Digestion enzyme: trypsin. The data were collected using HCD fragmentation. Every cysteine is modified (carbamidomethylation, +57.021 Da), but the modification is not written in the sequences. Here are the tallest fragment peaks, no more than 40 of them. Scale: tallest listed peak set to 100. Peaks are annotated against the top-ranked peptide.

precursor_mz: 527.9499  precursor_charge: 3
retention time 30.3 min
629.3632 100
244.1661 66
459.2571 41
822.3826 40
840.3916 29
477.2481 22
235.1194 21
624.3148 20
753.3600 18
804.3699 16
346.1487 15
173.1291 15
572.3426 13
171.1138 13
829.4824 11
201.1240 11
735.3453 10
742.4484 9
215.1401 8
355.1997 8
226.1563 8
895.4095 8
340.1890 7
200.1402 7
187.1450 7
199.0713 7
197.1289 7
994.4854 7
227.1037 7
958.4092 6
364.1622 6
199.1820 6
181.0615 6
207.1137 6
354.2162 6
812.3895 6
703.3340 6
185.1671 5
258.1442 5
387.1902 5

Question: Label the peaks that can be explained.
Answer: 244.1661 y2; 459.2571 y4; 572.3426 y5; 629.3632 y6; 742.4484 y7; 829.4824 y8; 235.1194 b2; 364.1622 b3; 477.2481 b4; 624.3148 b5; 753.3600 b6; 840.3916 b7; 226.1563 y2-H2O; 354.2162 y3-H2O; 355.1997 y3-NH3; 346.1487 b3-H2O; 735.3453 b6-H2O; 822.3826 b7-H2O; 171.1138 int LG; 173.1291 int SL-CO; 201.1240 int SL; 227.1037 int PE; 258.1442 int SLG; 340.1890 int PEI; 387.1902 int ESLG; 703.3340 int PEIFES

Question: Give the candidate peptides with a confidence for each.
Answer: HPEIFESLGISQPK (confidence 0.99)

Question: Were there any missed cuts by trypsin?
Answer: No, none.

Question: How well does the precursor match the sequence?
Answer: The calculated m/z equals 527.9472; accordingly, the error equals +5.1 ppm.

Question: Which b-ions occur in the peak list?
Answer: b2, b3, b4, b5, b6 and b7.